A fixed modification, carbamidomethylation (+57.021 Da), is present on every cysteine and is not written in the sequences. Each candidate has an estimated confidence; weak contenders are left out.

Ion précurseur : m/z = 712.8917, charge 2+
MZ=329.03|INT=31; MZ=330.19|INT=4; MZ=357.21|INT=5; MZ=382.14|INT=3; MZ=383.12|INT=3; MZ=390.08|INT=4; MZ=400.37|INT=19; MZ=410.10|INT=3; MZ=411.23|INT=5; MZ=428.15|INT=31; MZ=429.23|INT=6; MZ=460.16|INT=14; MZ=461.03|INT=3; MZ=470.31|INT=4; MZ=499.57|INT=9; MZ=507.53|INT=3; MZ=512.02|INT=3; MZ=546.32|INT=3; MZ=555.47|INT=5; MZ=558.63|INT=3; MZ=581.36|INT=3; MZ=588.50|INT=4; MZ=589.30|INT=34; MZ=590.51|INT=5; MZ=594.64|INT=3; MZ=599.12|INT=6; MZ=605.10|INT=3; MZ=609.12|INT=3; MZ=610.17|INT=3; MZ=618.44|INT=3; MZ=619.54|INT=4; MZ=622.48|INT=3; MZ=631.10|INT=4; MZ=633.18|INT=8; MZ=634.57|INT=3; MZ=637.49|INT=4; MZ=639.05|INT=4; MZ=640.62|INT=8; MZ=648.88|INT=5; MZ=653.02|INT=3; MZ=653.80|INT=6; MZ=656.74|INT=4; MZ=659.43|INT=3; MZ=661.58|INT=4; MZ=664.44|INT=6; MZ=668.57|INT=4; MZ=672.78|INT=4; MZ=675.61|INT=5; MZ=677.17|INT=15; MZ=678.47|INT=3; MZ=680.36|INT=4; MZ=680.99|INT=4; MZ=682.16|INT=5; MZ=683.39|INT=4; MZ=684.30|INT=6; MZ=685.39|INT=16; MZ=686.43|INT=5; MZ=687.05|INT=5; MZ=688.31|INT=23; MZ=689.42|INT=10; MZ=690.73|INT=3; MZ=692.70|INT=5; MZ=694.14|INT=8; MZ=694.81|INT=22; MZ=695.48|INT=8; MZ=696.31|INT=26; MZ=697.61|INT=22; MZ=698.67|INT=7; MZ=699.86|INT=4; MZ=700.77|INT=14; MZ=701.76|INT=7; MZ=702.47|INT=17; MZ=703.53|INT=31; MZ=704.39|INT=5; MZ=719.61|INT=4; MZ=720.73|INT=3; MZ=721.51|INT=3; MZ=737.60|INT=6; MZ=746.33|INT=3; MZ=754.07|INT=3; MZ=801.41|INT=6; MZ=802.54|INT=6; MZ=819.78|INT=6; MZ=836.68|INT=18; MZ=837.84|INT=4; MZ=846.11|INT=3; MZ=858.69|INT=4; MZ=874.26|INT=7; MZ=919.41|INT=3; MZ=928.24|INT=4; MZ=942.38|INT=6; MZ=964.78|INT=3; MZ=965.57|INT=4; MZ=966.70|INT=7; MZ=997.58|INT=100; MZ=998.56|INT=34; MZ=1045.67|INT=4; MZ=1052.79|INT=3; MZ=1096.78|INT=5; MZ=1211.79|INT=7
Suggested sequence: VNDVPVLVEPSTR 0.99
Modified residues: none
Molecular formula: C62H105N17O21
Calculated monoisotopic mass: 1423.7671 Da
Precursor error: +1.2 ppm
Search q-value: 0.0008
Measured neutral mass: 1423.769 Da
Fragment ions: {"y9": 997.58, "y9 M+1": 998.56, "y5": 589.30, "p-H2O²⁺": 703.53, "b4": 428.15, "b3": 329.03, "y6": 688.31, "a4": 400.37, "b8": 836.68, "y4": 460.16, "y6 M+1": 689.42, "y9²⁺": 499.57, "y7": 801.41, "b4 M+1": 429.23, "b4-NH3": 411.23, "b9": 965.57, "b8 M+1": 837.84, "b4-H2O": 410.10, "y4 M+1": 461.03}

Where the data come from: Proteolysis: trypsin. Spectrometer: LTQ Orbitrap Elite. Fragment tolerance: 0.5 m/z.